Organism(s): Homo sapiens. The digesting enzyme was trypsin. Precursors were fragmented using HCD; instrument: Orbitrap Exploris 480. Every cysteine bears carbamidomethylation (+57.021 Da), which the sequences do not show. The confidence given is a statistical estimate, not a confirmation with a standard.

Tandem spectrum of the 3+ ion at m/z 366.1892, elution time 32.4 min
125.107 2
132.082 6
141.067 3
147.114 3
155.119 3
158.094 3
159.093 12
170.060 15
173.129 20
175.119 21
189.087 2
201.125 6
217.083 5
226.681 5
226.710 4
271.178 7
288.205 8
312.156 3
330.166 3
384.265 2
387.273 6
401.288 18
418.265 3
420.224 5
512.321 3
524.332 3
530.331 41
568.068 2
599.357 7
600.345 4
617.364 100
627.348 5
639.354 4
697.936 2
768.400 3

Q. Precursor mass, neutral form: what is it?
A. From (m/z − 1.00728) × 3 we get 1095.546 Da.

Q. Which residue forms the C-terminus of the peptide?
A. It is arginine (R).

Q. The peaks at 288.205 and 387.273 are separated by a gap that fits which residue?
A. Gap: 99.068 | Match: valine (V) | Residue mass: 99.068

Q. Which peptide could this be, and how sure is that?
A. WAAEDHVLR
Confidence in the match: 99%

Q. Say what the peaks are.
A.
y1	175.119
immonium W	159.093
y2	288.205
y2-NH3	271.178
y3	387.273
y7(2+)	420.224
y5	639.354
y6	768.400
y4	524.332
y1-NH3	158.094

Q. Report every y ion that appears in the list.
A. y1, y2, y3, y4, y5, y6 and y7.

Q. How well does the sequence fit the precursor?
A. The mass error is -0.3 ppm, as the calculated m/z is 366.1893.

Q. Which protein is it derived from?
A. MSL complex subunit 3 (MSL3, Q8N5Y2), residues 66 to 74.

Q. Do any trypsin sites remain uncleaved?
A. Count: 0.